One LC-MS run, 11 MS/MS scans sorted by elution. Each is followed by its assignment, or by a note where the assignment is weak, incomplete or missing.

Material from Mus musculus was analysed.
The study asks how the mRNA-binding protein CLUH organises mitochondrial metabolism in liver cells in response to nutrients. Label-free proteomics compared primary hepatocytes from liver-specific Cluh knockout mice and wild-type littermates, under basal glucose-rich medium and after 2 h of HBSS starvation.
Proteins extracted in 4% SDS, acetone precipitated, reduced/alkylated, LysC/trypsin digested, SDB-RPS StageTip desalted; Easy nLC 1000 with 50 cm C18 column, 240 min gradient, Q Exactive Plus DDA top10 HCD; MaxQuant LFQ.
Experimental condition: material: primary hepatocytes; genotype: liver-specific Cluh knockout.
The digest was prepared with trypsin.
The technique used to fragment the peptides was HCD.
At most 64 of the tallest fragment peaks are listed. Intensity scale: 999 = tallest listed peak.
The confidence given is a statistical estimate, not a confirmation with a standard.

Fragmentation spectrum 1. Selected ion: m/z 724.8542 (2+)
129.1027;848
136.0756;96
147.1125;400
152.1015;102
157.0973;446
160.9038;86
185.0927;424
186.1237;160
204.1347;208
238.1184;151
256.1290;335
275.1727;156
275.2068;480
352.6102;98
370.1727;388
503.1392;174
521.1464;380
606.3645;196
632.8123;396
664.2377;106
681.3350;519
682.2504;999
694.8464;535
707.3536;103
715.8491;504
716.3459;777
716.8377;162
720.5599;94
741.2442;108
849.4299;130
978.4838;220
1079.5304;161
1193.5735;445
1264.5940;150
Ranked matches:
- SPANTQ(deam)ENPAYKK (prob. 95%)
Monoisotopic mass: 1447.6943 Da
Protein's organism: Mus musculus
Precursor neutral mass: 1447.694 Da
Annotated peaks: 147.1125: y1, 275.2068: y2, 606.3645: y5, 849.4299: y7, 978.4838: y8, 1079.5304: y9, 1193.5735: y10, 1264.5940: y11, 632.8123: y11++, 681.3350: y12++, 185.0927: b2, 256.1290: b3, 370.1727: b4, 129.1027: y1-H2O, 238.1184: b3-H2O, 157.0973: a2, 715.8491: parent-H2O++, 716.3459: parent-NH3++, 136.0756: imm. Y

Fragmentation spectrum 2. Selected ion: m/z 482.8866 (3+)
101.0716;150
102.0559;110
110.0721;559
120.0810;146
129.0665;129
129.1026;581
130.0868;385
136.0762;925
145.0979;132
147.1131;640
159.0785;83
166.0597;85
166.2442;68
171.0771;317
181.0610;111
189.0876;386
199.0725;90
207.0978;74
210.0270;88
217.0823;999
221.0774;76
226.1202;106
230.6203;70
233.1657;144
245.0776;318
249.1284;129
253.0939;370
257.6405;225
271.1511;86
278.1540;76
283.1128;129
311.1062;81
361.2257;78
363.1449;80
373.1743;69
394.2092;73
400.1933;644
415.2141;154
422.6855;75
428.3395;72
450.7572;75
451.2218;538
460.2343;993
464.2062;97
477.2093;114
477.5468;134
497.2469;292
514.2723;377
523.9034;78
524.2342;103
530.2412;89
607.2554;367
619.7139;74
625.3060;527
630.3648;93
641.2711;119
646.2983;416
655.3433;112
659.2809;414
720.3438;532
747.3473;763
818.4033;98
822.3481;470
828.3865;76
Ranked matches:
- NRQ(deam)PQYEDHMK (prob. 90%)
- N(deam)RQPQYEDHMK (prob. 10%)
These differ only in where the modification sits.
Monoisotopic mass: 1445.6358 Da
Precursor neutral mass: 1445.638 Da
Annotated peaks for the leading candidate: 147.1131: y1, 278.1540: y2, 415.2141: y3, 530.2412: y4, 659.2809: y5, 822.3481: y6, 524.2342: y8++, 271.1511: b2, 400.1933: b3, 497.2469: b4, 249.1284: b4++, 625.3060: b5, 129.1026: y1-H2O, 130.0868: y1-NH3, 641.2711: y5-H2O, 477.2093: parent-NH3+++, 101.0716: imm. Q, 102.0559: imm. E, 110.0721: imm. H, 136.0762: imm. Y, 477.5468: parent-NH3+++ 13C

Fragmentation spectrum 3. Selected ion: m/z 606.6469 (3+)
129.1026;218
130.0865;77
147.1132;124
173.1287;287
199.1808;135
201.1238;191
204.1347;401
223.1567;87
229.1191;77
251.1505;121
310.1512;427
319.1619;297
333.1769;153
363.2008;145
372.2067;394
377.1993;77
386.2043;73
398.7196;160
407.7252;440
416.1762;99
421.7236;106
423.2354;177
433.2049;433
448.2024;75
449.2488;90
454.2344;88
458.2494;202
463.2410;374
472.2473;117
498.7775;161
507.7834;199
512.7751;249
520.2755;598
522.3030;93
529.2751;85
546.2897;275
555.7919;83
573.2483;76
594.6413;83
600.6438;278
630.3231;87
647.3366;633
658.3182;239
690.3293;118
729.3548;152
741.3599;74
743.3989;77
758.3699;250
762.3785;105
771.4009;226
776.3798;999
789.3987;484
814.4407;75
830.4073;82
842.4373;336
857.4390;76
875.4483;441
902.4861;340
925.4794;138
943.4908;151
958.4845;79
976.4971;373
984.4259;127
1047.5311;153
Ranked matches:
- ERKDEIATVETINN(deam)GK (prob. 99%)
Monoisotopic mass: 1816.9167 Da
Protein's organism: Mus musculus
Precursor neutral mass: 1816.919 Da
Annotated peaks: 147.1132: y1, 204.1347: y2, 319.1619: y3, 433.2049: y4, 546.2897: y5, 647.3366: y6, 776.3798: y7, 875.4483: y8, 976.4971: y9, 1047.5311: y10, 529.2751: b4, 658.3182: b5, 771.4009: b6, 386.2043: b6++, 842.4373: b7, 421.7236: b7++, 943.4908: b8, 472.2473: b8++, 129.1026: y1-H2O, 130.0865: y1-NH3, 416.1762: y4-NH3, 758.3699: y7-H2O, 857.4390: y8-H2O, 958.4845: y9-H2O, 377.1993: b6-H2O++, 925.4794: b8-H2O, 463.2410: b8-H2O++, 512.7751: b9-H2O++, 630.3231: a5, 814.4407: a7, 600.6438: parent-H2O+++, 173.1287: int TV-CO, 201.1238: int TV, 229.1191: int VE

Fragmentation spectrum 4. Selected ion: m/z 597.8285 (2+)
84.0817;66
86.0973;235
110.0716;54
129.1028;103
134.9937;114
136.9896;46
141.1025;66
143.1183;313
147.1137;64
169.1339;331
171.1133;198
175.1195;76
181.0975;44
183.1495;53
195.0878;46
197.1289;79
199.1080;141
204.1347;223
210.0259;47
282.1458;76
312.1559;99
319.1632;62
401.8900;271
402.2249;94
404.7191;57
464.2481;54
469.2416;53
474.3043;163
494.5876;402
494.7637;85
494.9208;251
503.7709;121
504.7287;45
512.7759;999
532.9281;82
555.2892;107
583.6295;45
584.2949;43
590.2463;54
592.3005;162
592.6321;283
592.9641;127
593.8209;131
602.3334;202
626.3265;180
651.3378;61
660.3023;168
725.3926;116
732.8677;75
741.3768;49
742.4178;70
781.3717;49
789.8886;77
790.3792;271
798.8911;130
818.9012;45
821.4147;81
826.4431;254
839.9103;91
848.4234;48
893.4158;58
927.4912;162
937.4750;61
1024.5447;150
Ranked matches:
- GLPTTVAHVDGK (prob. 99%)
Monoisotopic mass: 1193.6404 Da
Protein's organism: Mus musculus
Precursor neutral mass: 1193.642 Da
Annotated peaks: 147.1137: y1, 204.1347: y2, 319.1632: y3, 555.2892: y5, 626.3265: y6, 725.3926: y7, 826.4431: y8, 927.4912: y9, 464.2481: y9++, 1024.5447: y10, 512.7759: y10++, 171.1133: b2, 129.1028: y1-H2O, 404.7191: y8-H2O++, 503.7709: y10-H2O++, 143.1183: a2, 84.0817: imm. K-NH3, 86.0973: imm. L/I, 110.0716: imm. H

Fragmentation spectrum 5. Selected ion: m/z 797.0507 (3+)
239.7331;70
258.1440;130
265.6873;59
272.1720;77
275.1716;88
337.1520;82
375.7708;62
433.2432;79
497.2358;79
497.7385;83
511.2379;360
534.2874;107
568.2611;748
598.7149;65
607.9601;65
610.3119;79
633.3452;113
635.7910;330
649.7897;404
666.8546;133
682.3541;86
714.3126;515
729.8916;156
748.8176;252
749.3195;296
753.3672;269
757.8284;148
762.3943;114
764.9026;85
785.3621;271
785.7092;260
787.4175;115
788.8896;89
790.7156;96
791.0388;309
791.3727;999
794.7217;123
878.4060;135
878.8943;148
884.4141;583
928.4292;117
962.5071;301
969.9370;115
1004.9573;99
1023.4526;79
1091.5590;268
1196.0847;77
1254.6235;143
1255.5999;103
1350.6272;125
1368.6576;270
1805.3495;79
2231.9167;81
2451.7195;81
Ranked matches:
- RAPEEVSDHNYESIQ(deam)VTSAQK (prob. 98%)
Monoisotopic mass: 2388.1193 Da
Protein's organism: Mus musculus
Precursor neutral mass: 2388.130 Da
Annotated peaks: 275.1716: y2, 433.2432: y4, 534.2874: y5, 762.3943: y7, 962.5071: y9, 1091.5590: y10, 1254.6235: y11, 1368.6576: y12, 753.3672: y13++, 682.3541: b6, 884.4141: b8, 511.2379: b9++, 568.2611: b10++, 649.7897: b11++, 714.3126: b12++, 757.8284: b13++, 878.8943: b15++, 928.4292: b16++, 258.1440: y2-NH3, 748.8176: b13-H2O++, 749.3195: b13-NH3++, 969.9370: b17-H2O++, 791.0388: parent-H2O+++, 791.3727: parent-NH3+++

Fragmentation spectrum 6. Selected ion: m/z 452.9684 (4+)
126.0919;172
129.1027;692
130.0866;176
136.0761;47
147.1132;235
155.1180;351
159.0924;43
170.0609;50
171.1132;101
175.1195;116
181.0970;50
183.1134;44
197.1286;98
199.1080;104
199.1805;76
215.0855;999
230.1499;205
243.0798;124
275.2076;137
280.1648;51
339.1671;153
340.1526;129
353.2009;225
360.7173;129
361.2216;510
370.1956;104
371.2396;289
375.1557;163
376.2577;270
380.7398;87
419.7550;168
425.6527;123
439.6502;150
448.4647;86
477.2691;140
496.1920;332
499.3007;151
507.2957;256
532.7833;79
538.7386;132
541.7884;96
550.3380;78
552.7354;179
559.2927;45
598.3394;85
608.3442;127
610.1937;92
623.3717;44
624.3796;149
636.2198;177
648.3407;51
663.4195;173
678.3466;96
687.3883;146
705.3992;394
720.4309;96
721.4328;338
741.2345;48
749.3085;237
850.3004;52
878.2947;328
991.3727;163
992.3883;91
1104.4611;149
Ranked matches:
- C(pyrocam)VDDHMHLIPTMTKK (prob. 75%)
Precursor neutral mass: 1807.844 Da
Annotated peaks: 147.1132: y1, 275.2076: y2, 376.2577: y3, 126.0919: y3+++, 507.2957: y4, 608.3442: y5, 705.3992: y6, 353.2009: y6++, 243.0798: b2, 610.1937: b5, 741.2345: b6, 878.2947: b7, 439.6502: b7++, 991.3727: b8, 496.1920: b8++, 1104.4611: b9, 552.7354: b9++, 129.1027: y1-H2O, 130.0866: y1-NH3, 687.3883: y6-H2O, 215.0855: a2, 850.3004: a7, 448.4647: parent-H2O++++, 171.1132: int PT-CO, 181.0970: int PT-H2O, 199.1080: int PT, 230.1499: int TK, 559.2927: int PTMTK

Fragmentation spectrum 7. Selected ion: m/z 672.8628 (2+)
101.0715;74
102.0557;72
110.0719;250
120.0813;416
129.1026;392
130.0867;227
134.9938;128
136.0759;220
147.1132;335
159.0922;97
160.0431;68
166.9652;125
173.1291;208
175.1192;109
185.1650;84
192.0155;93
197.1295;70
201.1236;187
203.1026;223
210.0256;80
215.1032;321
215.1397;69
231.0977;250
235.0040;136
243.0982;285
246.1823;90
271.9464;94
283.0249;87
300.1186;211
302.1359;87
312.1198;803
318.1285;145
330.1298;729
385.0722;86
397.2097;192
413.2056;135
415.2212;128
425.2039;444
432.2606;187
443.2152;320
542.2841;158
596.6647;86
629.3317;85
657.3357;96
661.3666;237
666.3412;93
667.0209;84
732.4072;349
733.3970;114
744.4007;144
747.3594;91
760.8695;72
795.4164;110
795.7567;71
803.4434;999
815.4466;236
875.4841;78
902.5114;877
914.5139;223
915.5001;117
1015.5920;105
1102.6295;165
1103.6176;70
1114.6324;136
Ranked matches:
- TESIVT(-h2o)ATQWVK (prob. 90%)
Monoisotopic mass: 1343.7085 Da
Precursor neutral mass: 1343.711 Da
Annotated peaks: 147.1132: y1, 246.1823: y2, 432.2606: y3, 661.3666: y5, 732.4072: y6, 815.4466: y7, 914.5139: y8, 1114.6324: y10, 231.0977: b2, 318.1285: b3, 129.1026: y1-H2O, 130.0867: y1-NH3, 300.1186: b3-H2O, 413.2056: b4-H2O, 666.3412: b7-H2O, 203.1026: a2, 101.0715: imm. Q, 102.0557: imm. E, 159.0922: imm. W

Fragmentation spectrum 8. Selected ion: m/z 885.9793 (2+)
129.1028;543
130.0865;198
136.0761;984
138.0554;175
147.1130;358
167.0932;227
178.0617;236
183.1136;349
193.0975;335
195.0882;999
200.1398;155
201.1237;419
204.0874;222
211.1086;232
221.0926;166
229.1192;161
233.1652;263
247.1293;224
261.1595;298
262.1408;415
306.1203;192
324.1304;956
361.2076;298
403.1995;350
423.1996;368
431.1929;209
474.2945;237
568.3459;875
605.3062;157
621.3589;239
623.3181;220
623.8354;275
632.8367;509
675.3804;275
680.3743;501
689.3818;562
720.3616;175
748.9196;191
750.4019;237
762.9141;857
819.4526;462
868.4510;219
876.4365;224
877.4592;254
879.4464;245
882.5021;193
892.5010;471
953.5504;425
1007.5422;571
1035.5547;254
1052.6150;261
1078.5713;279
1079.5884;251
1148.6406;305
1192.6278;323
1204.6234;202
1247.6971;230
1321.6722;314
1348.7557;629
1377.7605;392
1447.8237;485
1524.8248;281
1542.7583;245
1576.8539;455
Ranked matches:
- GHEVTVLRPSTSIFLD (prob. 90%)
Monoisotopic mass: 1769.9312 Da
Protein's organism: Mus musculus
Precursor neutral mass: 1769.944 Da
Annotated peaks: 247.1293: y2, 879.4464: y8, 1035.5547: y9, 1148.6406: y10, 1247.6971: y11, 1348.7557: y12, 1447.8237: y13, 1576.8539: y14, 195.0882: b2, 324.1304: b3, 423.1996: b4, 623.3181: b6, 892.5010: b8, 632.8367: b12++, 1377.7605: b13, 689.3818: b13++, 1524.8248: b14, 762.9141: b14++, 819.4526: b15++, 229.1192: y2-H2O, 306.1203: b3-H2O, 605.3062: b6-H2O, 623.8354: b12-H2O++, 680.3743: b13-H2O++, 167.0932: a2, 877.4592: parent-NH3++, 183.1136: int VT-H2O, 201.1237: int VT, 233.1652: int IF-CO, 261.1595: int IF

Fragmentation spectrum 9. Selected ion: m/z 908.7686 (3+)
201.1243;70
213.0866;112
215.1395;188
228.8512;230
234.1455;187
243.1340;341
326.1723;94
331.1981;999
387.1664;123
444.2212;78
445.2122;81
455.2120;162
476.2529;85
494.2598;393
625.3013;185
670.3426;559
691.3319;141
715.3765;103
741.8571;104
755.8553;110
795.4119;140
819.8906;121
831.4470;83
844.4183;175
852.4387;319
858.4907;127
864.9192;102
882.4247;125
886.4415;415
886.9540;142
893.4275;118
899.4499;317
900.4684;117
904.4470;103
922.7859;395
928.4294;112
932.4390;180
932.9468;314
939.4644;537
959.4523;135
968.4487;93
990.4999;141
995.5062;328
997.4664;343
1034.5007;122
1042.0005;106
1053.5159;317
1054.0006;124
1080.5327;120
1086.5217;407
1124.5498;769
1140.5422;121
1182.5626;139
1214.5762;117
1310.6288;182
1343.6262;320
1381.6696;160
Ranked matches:
- ARQWQPDIEWAEQFSGAVMYPSK (prob. 99%)
Monoisotopic mass: 2723.2802 Da
Protein's organism: Mus musculus
Precursor neutral mass: 2723.284 Da
Annotated peaks: 234.1455: y2, 331.1981: y3, 494.2598: y4, 625.3013: y5, 795.4119: y7, 852.4387: y8, 939.4644: y9, 1086.5217: y10, 1214.5762: y11, 1343.6262: y12, 670.3426: b5, 882.4247: b7, 995.5062: b8, 1124.5498: b9, 1310.6288: b10, 1381.6696: b11, 691.3319: b11++, 755.8553: b12++, 819.8906: b13++, 893.4275: b14++, 476.2529: y4-H2O, 928.4294: b15-NH3++, 1042.0005: b18-NH3++, 213.0866: int PD, 215.1395: int IE-CO, 243.1340: int IE, 326.1723: int PDI, 387.1664: int EWA, 455.2120: int PDIE

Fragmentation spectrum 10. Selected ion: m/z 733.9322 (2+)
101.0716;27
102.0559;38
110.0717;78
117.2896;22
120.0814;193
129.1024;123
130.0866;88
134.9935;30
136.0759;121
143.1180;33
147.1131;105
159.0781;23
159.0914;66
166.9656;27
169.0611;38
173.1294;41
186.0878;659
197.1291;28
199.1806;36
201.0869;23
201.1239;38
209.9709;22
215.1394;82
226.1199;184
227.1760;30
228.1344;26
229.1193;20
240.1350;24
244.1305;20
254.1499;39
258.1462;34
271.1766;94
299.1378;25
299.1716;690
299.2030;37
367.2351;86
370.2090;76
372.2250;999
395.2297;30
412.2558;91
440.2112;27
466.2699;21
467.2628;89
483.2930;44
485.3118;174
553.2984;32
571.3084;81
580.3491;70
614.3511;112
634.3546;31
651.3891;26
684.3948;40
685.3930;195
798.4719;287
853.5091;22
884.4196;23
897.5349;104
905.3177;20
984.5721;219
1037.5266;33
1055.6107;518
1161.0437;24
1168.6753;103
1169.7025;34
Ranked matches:
- ANLIASVLAQ(deam)IPQK (prob. 99%)
Monoisotopic mass: 1465.8504 Da
Protein's organism: Mus musculus
Precursor neutral mass: 1465.850 Da
Annotated peaks: 147.1131: y1, 372.2250: y3, 485.3118: y4, 614.3511: y5, 685.3930: y6, 798.4719: y7, 897.5349: y8, 984.5721: y9, 1055.6107: y10, 186.0878: b2, 299.1716: b3, 412.2558: b4, 483.2930: b5, 853.5091: b9, 129.1024: y1-H2O, 130.0866: y1-NH3, 258.1462: y2-NH3, 169.0611: b2-NH3, 395.2297: b4-NH3, 466.2699: b5-NH3, 553.2984: b6-NH3, 651.3891: b7-H2O, 271.1766: a3, 159.0781: int AS, 199.1806: int LI-CO, 201.0869: int AQ(deam), 226.1199: int PQ, 227.1760: int LI, 228.1344: int NL, 101.0716: imm. Q

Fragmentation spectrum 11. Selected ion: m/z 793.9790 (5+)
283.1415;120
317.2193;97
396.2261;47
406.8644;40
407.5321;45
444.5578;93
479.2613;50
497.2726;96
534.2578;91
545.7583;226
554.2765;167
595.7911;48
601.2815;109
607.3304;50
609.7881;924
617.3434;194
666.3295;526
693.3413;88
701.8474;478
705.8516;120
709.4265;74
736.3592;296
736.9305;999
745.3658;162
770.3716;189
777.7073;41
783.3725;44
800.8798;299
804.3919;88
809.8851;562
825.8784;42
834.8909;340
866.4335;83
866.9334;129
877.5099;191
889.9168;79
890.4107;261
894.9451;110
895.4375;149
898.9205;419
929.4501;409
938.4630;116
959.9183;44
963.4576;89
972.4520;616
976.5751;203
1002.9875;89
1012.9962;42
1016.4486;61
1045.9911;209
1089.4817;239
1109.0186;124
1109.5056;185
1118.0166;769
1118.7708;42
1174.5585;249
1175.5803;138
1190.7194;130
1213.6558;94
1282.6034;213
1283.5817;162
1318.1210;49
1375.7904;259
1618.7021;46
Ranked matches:
- PFGHDHLSAQQLASELGSFFQEEEMYRVDHYLGK (prob. 99%)
Monoisotopic mass: 3964.8479 Da
Protein's organism: Mus musculus
Precursor neutral mass: 3964.859 Da
Annotated peaks: 317.2193: y3, 617.3434: y5, 705.8516: y11++, 770.3716: y12++, 834.8909: y13++, 898.9205: y14++, 972.4520: y15++, 1045.9911: y16++, 1118.0166: y18++, 1174.5585: y19++, 783.3725: y19+++, 1282.6034: y21++, 1318.1210: y22++, 804.3919: b7, 545.7583: b10++, 609.7881: b11++, 406.8644: b11+++, 666.3295: b12++, 444.5578: b12+++, 701.8474: b13++, 745.3658: b14++, 809.8851: b15++, 866.4335: b16++, 894.9451: b17++, 938.4630: b18++, 825.8784: y13-H2O++, 889.9168: y14-H2O++, 890.4107: y14-NH3++, 963.4576: y15-H2O++, 1109.0186: y18-H2O++, 1109.5056: y18-NH3++, 601.2815: b11-NH3++, 693.3413: b13-NH3++, 736.3592: b14-H2O++, 800.8798: b15-H2O++, 929.4501: b18-H2O++, 1002.9875: b19-H2O++, 866.9334: b16++ 13C